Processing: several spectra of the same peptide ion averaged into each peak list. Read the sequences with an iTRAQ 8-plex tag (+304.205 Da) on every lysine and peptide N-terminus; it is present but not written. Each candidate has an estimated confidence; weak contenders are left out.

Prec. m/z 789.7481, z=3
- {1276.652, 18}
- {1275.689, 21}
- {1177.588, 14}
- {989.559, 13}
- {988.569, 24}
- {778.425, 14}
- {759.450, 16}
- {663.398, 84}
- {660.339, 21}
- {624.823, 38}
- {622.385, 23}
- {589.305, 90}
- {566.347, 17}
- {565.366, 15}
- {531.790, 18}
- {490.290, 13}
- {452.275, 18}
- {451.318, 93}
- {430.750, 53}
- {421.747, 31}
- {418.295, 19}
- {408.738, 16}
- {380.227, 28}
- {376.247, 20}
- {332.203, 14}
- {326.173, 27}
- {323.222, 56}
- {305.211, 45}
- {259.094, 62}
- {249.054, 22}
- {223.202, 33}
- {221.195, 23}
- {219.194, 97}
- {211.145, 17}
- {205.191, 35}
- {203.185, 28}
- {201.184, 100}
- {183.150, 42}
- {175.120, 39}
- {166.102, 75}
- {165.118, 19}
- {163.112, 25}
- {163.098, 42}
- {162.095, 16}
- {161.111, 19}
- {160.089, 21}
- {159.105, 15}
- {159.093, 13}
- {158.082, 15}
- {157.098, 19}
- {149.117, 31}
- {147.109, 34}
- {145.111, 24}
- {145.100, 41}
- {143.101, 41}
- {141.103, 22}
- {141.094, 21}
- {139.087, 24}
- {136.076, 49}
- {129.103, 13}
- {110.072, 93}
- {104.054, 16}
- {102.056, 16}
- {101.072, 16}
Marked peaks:
m/z 110.072: immonium H
m/z 451.318: y1
m/z 589.305: b8++
m/z 663.398: y3
m/z 430.750: b5++
m/z 305.211: tag ion
m/z 624.823: b9++
m/z 421.747: b5-H2O++
m/z 380.227: b4++
m/z 326.173: int. PLD
m/z 988.569: y6
m/z 622.385: b3
m/z 531.790: b7++
m/z 566.347: y2
m/z 104.054: immonium M
m/z 759.450: b4
m/z 565.366: b2
m/z 778.425: y4
m/z 1177.588: b8
m/z 332.203: y3++
m/z 989.559: y6 13C
Likeliest peptide: FIGHTMADAMPLDPDK
Match confidence: confident, 99%
Monoisotopic mass: 2366.2224 Da
Explained intensity: 37%
Bond coverage: 12 of 15
Source protein: Lipid-A-disaccharide synthase (lpxB, P10441)

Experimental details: Taxonomy: Escherichia coli. Method used for fragmentation: HCD.